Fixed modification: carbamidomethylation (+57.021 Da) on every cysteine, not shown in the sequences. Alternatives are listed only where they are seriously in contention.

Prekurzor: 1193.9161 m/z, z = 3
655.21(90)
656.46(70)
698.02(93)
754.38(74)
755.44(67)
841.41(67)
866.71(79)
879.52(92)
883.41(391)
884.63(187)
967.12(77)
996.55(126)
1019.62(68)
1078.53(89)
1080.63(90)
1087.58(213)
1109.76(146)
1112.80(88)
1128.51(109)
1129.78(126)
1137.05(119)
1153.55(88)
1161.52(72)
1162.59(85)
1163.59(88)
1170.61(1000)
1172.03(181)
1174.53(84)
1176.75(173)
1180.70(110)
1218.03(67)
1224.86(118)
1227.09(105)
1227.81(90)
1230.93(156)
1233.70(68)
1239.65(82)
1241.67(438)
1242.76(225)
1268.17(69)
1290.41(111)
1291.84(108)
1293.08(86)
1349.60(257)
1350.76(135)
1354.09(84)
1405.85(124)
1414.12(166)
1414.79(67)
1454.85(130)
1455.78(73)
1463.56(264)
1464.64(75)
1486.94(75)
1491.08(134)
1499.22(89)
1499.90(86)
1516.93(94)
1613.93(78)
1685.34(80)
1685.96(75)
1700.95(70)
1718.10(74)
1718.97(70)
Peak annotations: 1241.67 b11; 883.41 y8; 1463.56 b25(2+); 1349.60 b23(2+); 1242.76 b11+i; 1172.03 b20(2+); 1414.12 b24(2+); 1109.76 y10; 996.55 y9; 1128.51 b10; 1227.09 y21(2+) or b21-H2O(2+); 655.21 y6; 1499.22 b26(2+); 1162.59 b20-H2O(2+); 754.38 y7
Candidate sequences:
#1 K(+8)ADDTFSNIQLPFYTLSDYNELIEVAENEGK(+8) (confidence 90%)
Mods: a heavy SILAC label on K1 and a heavy SILAC label on K31; Elemental formula: C147[13C]12H239N33[15N]4O56; Theoretical neutral mass: 3578.7275 Da; Bonds covered: 9 of 30; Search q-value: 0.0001; Organism: Staphylococcus aureus; Observed mass: 3578.726 Da

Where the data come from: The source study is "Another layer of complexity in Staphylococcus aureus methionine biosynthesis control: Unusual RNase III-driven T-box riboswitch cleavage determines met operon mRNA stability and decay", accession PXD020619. The sample originates from Staphylococcus aureus subsp. aureus str. Newman. Enzymatic digestion was performed using trypsin. Fragmentation technique: CID. Fragment tolerance: 0.5 m/z.